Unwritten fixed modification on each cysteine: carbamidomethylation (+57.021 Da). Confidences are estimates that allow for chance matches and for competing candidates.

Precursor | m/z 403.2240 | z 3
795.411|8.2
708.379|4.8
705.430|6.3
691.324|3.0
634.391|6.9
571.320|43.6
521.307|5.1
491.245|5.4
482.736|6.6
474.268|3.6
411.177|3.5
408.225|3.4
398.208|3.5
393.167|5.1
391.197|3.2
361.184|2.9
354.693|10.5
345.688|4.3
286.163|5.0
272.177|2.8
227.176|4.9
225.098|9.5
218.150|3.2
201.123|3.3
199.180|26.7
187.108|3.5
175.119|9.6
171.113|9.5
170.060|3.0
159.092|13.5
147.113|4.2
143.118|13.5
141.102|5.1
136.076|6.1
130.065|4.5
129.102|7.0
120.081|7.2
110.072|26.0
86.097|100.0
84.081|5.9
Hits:
  LLWSHPLGER: 99%
Modified residues: none | Molecular formula: C56H86N16O14 | Bond coverage: 7 of 9 | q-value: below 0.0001 | Source protein: PQQ enzyme repeat domain protein (MXAN_3768, Q1D5X3) | Location: 308-317 | Protein's organism: Myxococcus xanthus | Observed mass: 1206.650 Da | Residues the ladder does not order: G8-E9
Peak assignments: 86.097 = L/I immonium | 571.320 = y5 | 199.180 = a2 | 110.072 = H immonium | 143.118 = int. LG-CO | 159.092 = W immonium | 354.693 = y6 2+ | 175.119 = y1 | 225.098 = int. SH | 171.113 = int. LG | 795.411 = y7 | 482.736 = y8-NH3 2+ | 491.245 = y8 2+ | 393.167 = int. WSH-H2O | 286.163 = y5 2+ | 227.176 = b2 | 708.379 = y6 | 345.688 = y6-H2O 2+ | 474.268 = y4 | 411.177 = int. WSH | 398.208 = y7 2+ | 361.184 = y3

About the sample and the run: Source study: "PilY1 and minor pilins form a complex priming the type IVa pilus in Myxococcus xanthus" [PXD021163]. Biological source: Myxococcus xanthus DK 1622. Sample conditions: strain: DK1622 derivative. Protein cleavage by trypsin. MS instrument: Q Exactive.